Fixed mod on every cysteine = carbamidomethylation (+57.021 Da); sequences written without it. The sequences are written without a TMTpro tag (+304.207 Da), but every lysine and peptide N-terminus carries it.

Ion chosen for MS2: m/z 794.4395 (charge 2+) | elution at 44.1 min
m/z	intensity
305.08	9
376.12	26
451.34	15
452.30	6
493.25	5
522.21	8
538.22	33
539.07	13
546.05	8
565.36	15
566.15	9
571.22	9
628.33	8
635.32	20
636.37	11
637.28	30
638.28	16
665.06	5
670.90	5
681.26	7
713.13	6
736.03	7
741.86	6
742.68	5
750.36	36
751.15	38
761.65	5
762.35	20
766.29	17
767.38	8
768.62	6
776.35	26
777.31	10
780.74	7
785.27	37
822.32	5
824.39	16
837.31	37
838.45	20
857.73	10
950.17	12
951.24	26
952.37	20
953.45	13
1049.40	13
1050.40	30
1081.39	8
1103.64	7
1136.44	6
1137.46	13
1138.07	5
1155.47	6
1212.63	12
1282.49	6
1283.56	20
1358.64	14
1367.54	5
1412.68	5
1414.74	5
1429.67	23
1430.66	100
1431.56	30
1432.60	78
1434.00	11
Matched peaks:
mz,ion
451.34,y(1)+
538.22,y(2)+
637.28,y(3)+
766.29,y(4)+
837.31,y(5)+
376.12,b(1)+
635.32,b(3)+
750.36,b(4)+
950.17,b(6)+
1049.40,b(7)+
1136.44,b(8)+
785.27,prec-H2O++
452.30,y(1)+ isotope
539.07,y(2)+ isotope
636.37,b(3)+ isotope
638.28,y(3)+ isotope
767.38,y(4)+ isotope
838.45,y(5)+ isotope
Best match: AMQDAEVSK via the M+1 peak
Chance of being right: 90%
Other possibilities: M[Oxidation]WLGDDVK - 5%
PTMs: only the fixed ones
Elemental formula: C55[13C]14H117N13[15N]4O22S
Intensity explained: 34%
Bond coverage: 7 of 8
Neutral mass: 1586.864 Da (M+1 peak)

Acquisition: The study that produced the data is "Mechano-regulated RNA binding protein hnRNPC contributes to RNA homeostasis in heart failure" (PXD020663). Taxon: Homo sapiens. The digest was prepared with trypsin. Mass spectrometer Orbitrap Fusion Lumos, fragmentation CID. Fragment m/z values are accurate only to about 0.5.